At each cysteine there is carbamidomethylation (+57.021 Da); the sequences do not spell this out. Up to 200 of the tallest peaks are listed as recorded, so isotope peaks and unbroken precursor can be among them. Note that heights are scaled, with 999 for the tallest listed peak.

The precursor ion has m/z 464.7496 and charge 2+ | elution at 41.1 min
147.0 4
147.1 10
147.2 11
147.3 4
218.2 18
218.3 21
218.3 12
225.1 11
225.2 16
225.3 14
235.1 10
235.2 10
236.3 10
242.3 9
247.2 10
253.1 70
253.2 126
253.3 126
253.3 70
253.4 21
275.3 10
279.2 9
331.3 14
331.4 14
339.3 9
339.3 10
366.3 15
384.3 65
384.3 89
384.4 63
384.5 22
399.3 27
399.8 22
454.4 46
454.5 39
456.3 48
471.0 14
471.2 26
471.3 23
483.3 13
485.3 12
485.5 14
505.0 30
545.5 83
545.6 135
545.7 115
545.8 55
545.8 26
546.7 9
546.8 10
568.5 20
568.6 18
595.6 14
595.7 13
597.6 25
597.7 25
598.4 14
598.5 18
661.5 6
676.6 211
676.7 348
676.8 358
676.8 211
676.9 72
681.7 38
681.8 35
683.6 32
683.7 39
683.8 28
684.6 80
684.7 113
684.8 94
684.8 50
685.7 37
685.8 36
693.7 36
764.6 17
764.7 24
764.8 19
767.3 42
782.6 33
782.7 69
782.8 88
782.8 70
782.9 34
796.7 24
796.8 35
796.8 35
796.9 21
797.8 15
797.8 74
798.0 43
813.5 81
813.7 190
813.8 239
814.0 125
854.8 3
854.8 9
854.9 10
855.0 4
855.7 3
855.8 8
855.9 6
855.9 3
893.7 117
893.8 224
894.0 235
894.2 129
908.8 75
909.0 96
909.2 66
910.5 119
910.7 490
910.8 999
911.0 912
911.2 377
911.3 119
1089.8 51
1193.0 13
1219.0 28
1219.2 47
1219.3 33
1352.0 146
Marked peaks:
676.8  y6
813.8  y7
545.6  y5
253.2  b2
384.3  b3
782.8  b7
683.7  a6
693.7  b6-H2O
796.8  y7-NH3
764.7  b7-H2O
218.3  y2
Sequence: DHMITLAK 0.50
Measured neutral mass: 927.485 Da

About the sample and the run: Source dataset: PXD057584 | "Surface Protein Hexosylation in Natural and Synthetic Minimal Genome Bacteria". Organisms in this study: Mycoplasmoides genitalium G37 and Mycoplasma mycoides subsp. capri str. GM12. The study tests whether the surface protein hexosylation system, which uses hexoses cleaved from exogenous oligosaccharides, is conserved in minimal-genome mycoplasmas, including the synthetic minimal bacterium JCVI-Syn3A. Membrane-enriched proteins were digested and analysed by LC-MS/MS to find hexosylated peptides and sites. Sample conditions: strain: JCVI-Syn3A; material: membrane-enriched cell fraction; genotype: synthetic minimal genome; medium: SP4 medium with 3 mg/mL maltose; time: stationary phase; extract: trypsin/Lys-C digest, C18 cleanup. The enzyme used for digestion was trypsin. Measurements were performed with LTQ Orbitrap Velos Pro as the instrument. Fragment tolerance: 0.5 m/z.